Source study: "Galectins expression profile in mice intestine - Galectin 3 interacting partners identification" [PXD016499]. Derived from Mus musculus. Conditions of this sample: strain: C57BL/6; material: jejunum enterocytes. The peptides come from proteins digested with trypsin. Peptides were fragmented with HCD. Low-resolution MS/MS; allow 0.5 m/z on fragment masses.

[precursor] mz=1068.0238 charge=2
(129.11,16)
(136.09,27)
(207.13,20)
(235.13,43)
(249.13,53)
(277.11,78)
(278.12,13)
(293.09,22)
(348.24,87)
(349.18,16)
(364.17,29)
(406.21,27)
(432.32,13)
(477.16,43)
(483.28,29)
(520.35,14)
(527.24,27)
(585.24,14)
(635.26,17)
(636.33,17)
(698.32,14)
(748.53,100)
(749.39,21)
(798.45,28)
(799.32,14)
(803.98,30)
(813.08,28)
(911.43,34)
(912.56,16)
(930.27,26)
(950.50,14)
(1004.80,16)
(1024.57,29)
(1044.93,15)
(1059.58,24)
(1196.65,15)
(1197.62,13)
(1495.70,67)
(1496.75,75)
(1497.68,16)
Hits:
1. LYAYEPSDTALLYDNMKK	0.99
Theoretical neutral mass: 2134.0293 Da | Mass error: +1.8 ppm | Intensity explained: 66% | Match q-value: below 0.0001 | Species: Mus musculus | Measured neutral mass: 2134.033 Da
Matched peaks: {"y3": 406.21, "y4": 520.35, "y5": 635.26, "y6": 798.45, "y7": 911.43, "y8": 1024.57, "y10": 1196.65, "y13": 1495.70, "y13++": 748.53, "y14++": 813.08, "b2": 277.11, "b3": 348.24, "y1-H2O": 129.11, "y14-H2O++": 803.98, "a2": 249.13, "a4": 483.28, "imm Y": 136.09, "y6 isotope": 799.32, "y7 isotope": 912.56, "y10 isotope": 1197.62, "y13 isotope": 1496.75}